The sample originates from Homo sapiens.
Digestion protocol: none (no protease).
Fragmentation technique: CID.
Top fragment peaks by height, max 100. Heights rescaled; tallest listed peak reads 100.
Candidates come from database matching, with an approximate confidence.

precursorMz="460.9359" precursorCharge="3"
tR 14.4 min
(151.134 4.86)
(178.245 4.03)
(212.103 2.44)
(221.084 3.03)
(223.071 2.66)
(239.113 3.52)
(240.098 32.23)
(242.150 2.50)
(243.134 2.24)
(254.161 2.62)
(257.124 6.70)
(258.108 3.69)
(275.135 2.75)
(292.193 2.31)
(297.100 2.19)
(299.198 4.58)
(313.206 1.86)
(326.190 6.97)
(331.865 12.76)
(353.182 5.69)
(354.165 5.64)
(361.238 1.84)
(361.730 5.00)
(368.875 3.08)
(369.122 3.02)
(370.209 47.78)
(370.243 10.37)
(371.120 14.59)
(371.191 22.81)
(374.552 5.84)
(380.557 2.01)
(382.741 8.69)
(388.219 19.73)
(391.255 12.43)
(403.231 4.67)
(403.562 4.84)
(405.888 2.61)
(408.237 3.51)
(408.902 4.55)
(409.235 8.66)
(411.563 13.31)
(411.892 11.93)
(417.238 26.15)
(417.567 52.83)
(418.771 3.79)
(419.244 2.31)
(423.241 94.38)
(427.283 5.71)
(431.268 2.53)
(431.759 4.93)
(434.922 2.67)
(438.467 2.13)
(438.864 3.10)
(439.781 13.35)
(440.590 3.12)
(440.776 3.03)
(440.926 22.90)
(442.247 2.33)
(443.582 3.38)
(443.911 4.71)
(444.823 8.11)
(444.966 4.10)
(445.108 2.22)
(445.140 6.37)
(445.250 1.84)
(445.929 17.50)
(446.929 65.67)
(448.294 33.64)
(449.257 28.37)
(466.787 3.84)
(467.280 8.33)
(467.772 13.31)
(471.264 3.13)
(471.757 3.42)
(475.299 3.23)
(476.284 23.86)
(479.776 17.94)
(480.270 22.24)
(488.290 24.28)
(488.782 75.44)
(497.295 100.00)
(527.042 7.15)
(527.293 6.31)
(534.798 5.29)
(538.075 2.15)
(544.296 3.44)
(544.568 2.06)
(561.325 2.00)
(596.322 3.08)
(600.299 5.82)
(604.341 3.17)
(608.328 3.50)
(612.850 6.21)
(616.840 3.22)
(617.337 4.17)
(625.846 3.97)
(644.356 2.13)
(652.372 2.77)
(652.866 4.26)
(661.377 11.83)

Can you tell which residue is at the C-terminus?
Leucine or isoleucine, written L/I.

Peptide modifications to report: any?
No, none.

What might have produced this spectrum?
RRVGRRPDQQL, 99%

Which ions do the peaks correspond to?
388.219 y3; 600.299 y5; 534.798 y9++; 612.850 y10++; 408.902 y10+++; 313.206 b2; 391.255 b6++; 439.781 b7++; 497.295 b8++; 561.325 b9++; 242.150 y2-H2O; 243.134 y2-NH3; 370.209 y3-H2O; 371.191 y3-NH3; 604.341 y10-NH3++; 382.741 b6-NH3++; 431.268 b7-NH3++; 488.290 b8-H2O++; 488.782 b8-NH3++; 616.840 b10-NH3++; 617.337 b10-NH3++ isotope